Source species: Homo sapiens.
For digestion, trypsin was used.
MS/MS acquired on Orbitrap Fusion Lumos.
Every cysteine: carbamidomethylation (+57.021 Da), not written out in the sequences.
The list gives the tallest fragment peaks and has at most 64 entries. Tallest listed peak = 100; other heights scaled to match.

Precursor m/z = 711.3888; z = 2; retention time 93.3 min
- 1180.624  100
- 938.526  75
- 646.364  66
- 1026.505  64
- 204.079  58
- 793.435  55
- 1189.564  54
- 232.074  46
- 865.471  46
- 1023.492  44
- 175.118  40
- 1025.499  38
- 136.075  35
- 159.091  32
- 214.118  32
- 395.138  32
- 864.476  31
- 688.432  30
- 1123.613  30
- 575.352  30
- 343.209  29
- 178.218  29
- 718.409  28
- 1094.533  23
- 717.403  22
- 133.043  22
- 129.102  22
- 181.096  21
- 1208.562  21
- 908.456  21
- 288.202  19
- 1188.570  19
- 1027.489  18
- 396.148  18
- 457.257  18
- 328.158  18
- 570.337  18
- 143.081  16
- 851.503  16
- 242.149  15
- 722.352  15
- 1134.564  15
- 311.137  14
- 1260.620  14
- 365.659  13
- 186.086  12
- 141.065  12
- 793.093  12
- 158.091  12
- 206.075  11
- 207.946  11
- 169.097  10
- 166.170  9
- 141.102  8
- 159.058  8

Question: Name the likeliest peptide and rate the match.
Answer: AAVGGQSYLSSILR
Certainty: 0.99

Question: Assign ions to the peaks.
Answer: immonium Y = 136.075, b2 = 143.081, y1-NH3 = 158.091, y1 = 175.118, VGG internal = 214.118, b3 = 242.149, y2 = 288.202, y5 = 575.352, y6 = 688.432, y7 = 851.503, y8 = 938.526, y10 = 1123.613, b12 = 1134.564, y11 = 1180.624

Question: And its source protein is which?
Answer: Phosphofurin acidic cluster sorting protein 1 (PACS1, Q6VY07), residues 627 to 640.

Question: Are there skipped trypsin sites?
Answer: No site was missed.

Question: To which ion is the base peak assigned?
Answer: The ion observed at m/z 1180.624 is y11. It represents the last 11 residues (GGQSYLSSILR), charge 1+.